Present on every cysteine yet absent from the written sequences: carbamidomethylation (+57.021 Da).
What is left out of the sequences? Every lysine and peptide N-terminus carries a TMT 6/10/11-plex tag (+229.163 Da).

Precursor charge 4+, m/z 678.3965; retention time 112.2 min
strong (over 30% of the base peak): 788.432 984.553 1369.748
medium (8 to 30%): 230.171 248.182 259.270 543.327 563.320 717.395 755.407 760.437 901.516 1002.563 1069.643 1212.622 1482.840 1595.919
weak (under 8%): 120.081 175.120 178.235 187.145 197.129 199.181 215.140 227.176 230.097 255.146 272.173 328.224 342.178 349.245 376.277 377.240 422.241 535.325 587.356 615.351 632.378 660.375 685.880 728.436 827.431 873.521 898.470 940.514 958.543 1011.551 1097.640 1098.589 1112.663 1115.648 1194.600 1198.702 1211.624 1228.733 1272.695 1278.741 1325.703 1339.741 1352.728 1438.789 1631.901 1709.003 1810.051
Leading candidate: FWPGALTLILPCKPDALSPR 0.99
Chemical formula: C122[13C]8H206N28[15N]2O30S
Explained intensity: 82%
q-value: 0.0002
Species: Bacillus subtilis
Stretches of unproven order: P14-D15, A16-S18
Peak annotations: 175.120 = y1, 272.173 = y2, 543.327 = y5, 755.407 = y7, 1112.663 = y8, 1272.695 = y9, 1369.748 = y10, 1482.840 = y11, 1595.919 = y12, 1709.003 = y13, 1810.051 = y14, 377.240 = b1, 563.320 = b2, 660.375 = b3, 717.395 = b4, 788.432 = b5, 901.516 = b6, 1002.563 = b7, 1115.648 = b8, 1228.733 = b9, 255.146 = y2-NH3, 342.178 = y3-NH3, 1352.728 = y10-NH3, 984.553 = b7-H2O, 1097.640 = b8-H2O, 349.245 = a1, 535.325 = a2, 632.378 = a3, 760.437 = a5, 873.521 = a6, 187.145 = int. LT-CO, 197.129 = int. LT-H2O, 199.181 = int. LI-CO, 215.140 = int. LT, 227.176 = int. LI, 328.224 = int. LTL, 615.351 = int. PCK, 728.436 = int. LPCK, 827.431 = int. PCKPD, 898.470 = int. PCKPDA, 120.081 = imm. F, 230.171 = intact tag

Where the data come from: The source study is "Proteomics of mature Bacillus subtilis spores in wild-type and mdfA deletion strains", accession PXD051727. Taxon: Bacillus subtilis PY79. Recorded for this sample: strain: PY79; material: mature spores; extract: high pH reversed-phase peptide fraction; fraction: 8. The protease used was trypsin. Analysis was carried out on Orbitrap Fusion.